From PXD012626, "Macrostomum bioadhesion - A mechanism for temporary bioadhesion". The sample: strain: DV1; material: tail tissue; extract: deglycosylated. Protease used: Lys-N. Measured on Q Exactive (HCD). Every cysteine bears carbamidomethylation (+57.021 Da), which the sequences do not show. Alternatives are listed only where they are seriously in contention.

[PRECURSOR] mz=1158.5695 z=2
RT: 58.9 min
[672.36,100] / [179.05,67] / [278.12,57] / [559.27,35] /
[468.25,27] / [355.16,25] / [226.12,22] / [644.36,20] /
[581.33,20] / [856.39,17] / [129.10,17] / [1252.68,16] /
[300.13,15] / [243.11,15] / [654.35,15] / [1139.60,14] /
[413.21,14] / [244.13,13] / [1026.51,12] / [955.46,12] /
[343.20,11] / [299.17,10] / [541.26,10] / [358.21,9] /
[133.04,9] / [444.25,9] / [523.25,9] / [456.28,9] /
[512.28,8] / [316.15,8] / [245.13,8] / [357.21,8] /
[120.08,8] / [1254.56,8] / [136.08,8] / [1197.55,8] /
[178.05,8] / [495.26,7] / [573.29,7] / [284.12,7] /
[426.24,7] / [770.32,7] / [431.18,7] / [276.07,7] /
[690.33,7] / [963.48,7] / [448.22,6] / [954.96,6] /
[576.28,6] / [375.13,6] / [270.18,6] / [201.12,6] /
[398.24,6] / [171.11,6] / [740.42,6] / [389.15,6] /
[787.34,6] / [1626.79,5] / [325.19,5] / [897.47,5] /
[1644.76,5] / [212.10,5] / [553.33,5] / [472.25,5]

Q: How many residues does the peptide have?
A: Its length is 20 residues.

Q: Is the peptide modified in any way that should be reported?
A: Negative.

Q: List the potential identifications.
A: KDVTDIPQELICDVNQGLVC - 0.99

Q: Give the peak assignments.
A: [(133.04, "immonium C(cam)"), (171.11, "internal GL"), (179.05, "y1+"), (201.12, "internal VT"), (226.12, "b2-H2O+"), (243.11, "internal NQ"), (244.13, "b2+"), (270.18, "internal GLV"), (276.07, "internal CD"), (278.12, "y2+"), (299.17, "internal QGL"), (300.13, "internal NQG"), (316.15, "internal DVT"), (325.19, "b3-H2O+"), (343.20, "b3+"), (355.16, "internal PQE"), (375.13, "internal CDV"), (389.15, "internal ICD"), (398.24, "internal QGLV"), (413.21, "internal NQGL"), (426.24, "b4-H2O+"), (431.18, "internal DVTD"), (444.25, "b4+"), (448.22, "y4+"), (468.25, "internal IPQE"), (541.26, "b5-H2O+"), (559.27, "b5+"), (576.28, "y5+"), (581.33, "internal PQELI"), (644.36, "a6+"), (654.35, "b6-H2O+"), (672.36, "b6+"), (690.33, "y6+"), (897.47, "b8+"), (954.96, "b17-NH3++"), (955.46, "b17-NH3++ 13C"), (963.48, "b17++"), (1026.51, "b9+"), (1139.60, "b10+"), (1252.68, "b11+"), (1644.76, "y14+")]